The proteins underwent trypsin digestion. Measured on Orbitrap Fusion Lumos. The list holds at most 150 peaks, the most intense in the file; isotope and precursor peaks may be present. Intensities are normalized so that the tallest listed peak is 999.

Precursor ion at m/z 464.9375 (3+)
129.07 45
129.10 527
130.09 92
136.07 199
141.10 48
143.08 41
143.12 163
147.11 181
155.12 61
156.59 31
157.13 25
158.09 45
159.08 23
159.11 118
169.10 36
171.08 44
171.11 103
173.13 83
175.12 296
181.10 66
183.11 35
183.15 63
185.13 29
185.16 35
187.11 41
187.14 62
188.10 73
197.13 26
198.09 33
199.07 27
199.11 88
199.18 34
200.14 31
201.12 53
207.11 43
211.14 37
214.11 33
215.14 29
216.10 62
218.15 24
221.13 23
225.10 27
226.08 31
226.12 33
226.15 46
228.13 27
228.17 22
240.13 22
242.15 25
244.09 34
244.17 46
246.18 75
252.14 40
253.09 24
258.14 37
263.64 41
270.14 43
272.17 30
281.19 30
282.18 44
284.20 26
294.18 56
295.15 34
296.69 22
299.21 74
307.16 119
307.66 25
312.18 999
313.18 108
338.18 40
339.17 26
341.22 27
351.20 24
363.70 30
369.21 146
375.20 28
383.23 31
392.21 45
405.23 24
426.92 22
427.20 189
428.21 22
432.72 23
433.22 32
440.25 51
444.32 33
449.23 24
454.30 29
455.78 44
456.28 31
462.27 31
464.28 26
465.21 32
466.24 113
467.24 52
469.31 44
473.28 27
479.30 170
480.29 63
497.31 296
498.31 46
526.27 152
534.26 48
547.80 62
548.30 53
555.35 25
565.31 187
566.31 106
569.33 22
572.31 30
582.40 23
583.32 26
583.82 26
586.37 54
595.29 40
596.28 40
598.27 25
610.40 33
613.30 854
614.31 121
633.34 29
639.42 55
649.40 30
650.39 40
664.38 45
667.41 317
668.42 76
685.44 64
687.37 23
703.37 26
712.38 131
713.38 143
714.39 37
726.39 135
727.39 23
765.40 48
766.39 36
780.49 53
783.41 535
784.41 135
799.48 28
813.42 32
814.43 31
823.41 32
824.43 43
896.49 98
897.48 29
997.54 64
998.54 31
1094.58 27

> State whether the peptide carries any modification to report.
No, none.

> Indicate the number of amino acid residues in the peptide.
It has 13 residues.

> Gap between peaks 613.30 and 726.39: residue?
For a gap of 113.09, the match is leucine or isoleucine (L/I), with residue mass 113.08.

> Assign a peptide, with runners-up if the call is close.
{"KVAPTIGISVDHR": "secure, 99%"}

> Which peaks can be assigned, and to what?
175.12: y1; 312.18: y2; 156.59: y2^2; 427.20: y3; 214.11: y3^2; 526.27: y4; 263.64: y4^2; 613.30: y5; 307.16: y5^2; 726.39: y6; 363.70: y6^2; 783.41: y7; 392.21: y7^2; 896.49: y8; 997.54: y9; 547.80: y10^2; 583.32: y11^2; 228.17: b2; 299.21: b3; 497.31: b5; 610.40: b6; 667.41: b7; 780.49: b8; 158.09: y1-NH3; 295.15: y2-NH3; 595.29: y5-H2O; 596.28: y5-NH3; 765.40: y7-H2O; 211.14: b2-NH3; 281.19: b3-H2O; 282.18: b3-NH3; 141.10: b3-H2O^2; 479.30: b5-H2O; 480.29: b5-NH3; 296.69: b6-H2O^2; 649.40: b7-H2O; 469.31: a5; 582.40: a6; 639.42: a7; 143.12: VA-CO internal; 159.11: SV-CO internal; 169.10: AP internal; 171.11: VA internal; 173.13: IS-CO internal; 181.10: PT-H2O internal; 183.11: IS-H2O internal; 187.11: SV internal; 187.14: TI-CO internal; 197.13: TI-H2O internal; 199.11: PT internal; 201.12: IS internal; 215.14: TI internal; 225.10: DH-CO internal; 252.14: APT-H2O internal; 253.09: DH internal; 258.14: GIS internal; 270.14: APT internal; 284.20: IGI internal; 369.21: VAPT internal; 383.23: APTI internal; 569.33: PTIGIS internal; 307.66: y5^2 13C; 313.18: y2 13C; 428.21: y3 13C; 498.31: b5 13C; 548.30: y10^2 13C; 583.82: y11^2 13C; 614.31: y5 13C; 668.42: b7 13C; 727.39: y6 13C; 784.41: y7 13C; 998.54: y9 13C

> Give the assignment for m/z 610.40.
m/z 610.40 is b6: the first 6 residues (KVAPTI), charge 1+.